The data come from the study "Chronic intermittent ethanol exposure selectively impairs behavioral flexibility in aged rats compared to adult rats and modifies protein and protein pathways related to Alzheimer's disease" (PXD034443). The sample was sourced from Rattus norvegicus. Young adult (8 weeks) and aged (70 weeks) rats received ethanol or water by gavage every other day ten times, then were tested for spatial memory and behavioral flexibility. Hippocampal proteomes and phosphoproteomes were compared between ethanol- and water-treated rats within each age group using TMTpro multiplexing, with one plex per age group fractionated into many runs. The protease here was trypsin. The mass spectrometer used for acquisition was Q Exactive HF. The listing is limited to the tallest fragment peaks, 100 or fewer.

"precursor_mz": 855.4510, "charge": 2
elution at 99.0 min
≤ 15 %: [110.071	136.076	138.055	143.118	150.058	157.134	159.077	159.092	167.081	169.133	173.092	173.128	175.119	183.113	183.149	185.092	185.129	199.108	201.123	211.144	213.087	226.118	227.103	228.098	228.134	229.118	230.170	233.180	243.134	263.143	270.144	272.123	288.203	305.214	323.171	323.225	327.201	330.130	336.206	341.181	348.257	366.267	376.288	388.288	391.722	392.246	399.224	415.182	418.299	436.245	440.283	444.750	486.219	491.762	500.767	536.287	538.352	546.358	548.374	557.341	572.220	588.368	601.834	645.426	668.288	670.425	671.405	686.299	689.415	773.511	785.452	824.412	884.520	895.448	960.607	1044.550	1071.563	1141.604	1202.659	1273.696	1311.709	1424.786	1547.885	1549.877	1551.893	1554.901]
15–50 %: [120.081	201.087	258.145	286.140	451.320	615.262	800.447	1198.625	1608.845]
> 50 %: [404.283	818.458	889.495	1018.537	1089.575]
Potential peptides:
#1 [TMTpro]-VPSTEAEALASSLM (confidence 0.99)
Modified residues: a TMTpro tag on the N-terminus; Chemical formula: C67[13C]7H125N15[15N]2O26S; Calculated mass: 1708.8878 Da; Mass error: -0.2 ppm; Bonds covered: 11 of 13; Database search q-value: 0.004; Protein match: Rab GDP dissociation inhibitor beta (Gdi2, P50399); Neutral mass: 1708.887 Da; Cleavage: one end was not made by the enzyme; Residues whose order the peaks leave open: P2-S3
Fragment ions: b6 = 889.495 | b7 = 1018.537 | b5 = 818.458 | b8 = 1089.575 | b1 = 404.283 | b5-H2O = 800.447 | int(PST) = 286.140 | int(EA) = 201.087 | int(PSTEAE) = 615.262 | b4 = 689.415 | tag ion = 305.214 | int(SL) = 201.123 | b4-H2O = 671.405 | b3 = 588.368 | int(AEA) = 272.123 | int(AL) = 185.129 | int(SL-CO) = 173.128 | a1 = 376.288 | b9 = 1202.659 | int(AL-CO) = 157.134 | y2 = 263.143 | int(PSTE) = 415.182 | int(EA-CO) = 173.092 | int(EAE) = 330.130 | b10 = 1273.696 | int(SL-H2O) = 183.113 | int(PS) = 185.092 | y1 = 150.058 | int(PSTEA) = 486.219 | b8-H2O = 1071.563 | int(AS) = 159.077 | int(PS-H2O) = 167.081